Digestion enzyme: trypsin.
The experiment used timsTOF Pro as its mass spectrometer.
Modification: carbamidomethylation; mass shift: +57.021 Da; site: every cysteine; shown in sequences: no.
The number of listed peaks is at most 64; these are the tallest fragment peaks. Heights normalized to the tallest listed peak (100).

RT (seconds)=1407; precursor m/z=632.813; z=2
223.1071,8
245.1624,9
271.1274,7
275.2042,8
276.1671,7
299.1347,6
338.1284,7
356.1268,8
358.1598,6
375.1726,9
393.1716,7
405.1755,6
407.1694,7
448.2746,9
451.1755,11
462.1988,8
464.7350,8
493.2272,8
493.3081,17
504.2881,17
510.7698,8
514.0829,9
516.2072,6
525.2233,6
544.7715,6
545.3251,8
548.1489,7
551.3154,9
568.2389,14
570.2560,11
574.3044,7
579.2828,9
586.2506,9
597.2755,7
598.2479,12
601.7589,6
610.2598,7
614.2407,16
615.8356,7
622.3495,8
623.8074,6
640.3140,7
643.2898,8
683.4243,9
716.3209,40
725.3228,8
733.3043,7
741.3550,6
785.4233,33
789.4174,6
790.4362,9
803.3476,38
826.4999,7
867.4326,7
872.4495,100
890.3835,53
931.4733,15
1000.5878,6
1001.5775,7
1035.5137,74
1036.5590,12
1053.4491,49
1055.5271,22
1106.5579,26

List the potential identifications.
{"ASAYSYEAFKK": 0.99}

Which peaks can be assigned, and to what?
275.2042  y2
375.1726  b4-H2O
393.1716  b4
462.1988  b5-H2O
493.3081  y4
544.7715  y9-H2O++
622.3495  y5
623.8074  p-H2O++
785.4233  y6
872.4495  y7
1035.5137  y8
1106.5579  y9
Looks chimeric with: VLYSSPEEGER, 2+, precursor 633.30. Ions: y6 716.3209, y7 803.3476, y8 890.3835, y9 1053.4491